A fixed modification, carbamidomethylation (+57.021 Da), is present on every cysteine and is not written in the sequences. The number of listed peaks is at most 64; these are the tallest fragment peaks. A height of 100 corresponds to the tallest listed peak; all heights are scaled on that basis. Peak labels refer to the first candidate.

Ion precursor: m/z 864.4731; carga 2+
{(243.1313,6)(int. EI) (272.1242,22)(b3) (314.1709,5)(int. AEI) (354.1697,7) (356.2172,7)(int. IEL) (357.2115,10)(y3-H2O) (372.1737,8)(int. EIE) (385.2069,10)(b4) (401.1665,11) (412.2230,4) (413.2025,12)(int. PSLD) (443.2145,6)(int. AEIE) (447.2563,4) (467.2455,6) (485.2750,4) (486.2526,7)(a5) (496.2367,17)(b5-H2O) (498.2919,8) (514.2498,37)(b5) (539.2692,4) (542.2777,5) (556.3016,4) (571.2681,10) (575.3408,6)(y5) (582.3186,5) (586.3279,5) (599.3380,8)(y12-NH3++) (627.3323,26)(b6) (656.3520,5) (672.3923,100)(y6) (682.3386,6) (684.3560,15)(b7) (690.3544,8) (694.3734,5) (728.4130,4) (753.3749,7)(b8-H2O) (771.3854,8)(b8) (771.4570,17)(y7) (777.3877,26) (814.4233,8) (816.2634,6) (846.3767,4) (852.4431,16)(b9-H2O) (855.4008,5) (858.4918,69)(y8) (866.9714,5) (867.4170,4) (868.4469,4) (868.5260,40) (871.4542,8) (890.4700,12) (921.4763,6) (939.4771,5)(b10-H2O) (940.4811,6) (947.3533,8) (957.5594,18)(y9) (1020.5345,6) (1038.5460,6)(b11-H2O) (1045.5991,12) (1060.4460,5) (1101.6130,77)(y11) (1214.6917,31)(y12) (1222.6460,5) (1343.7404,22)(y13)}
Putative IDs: {"AAEIELGSVSVPSLDIK": "99%"}
Mods: none
Formula: C76H130N18O27
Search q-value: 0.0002
Measured neutral mass: 1726.932 Da
Order taken from the database: A1-E3, S13-K17

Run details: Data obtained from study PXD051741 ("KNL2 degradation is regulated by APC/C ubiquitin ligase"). The sample under study is from Arabidopsis thaliana. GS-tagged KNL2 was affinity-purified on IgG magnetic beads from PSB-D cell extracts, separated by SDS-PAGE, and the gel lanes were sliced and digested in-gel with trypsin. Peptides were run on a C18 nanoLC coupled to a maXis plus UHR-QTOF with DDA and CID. Recorded for this sample: extract: IgG bead affinity purification, in-gel tryptic digest. The enzyme used for digestion was trypsin. The instrument used was maXis.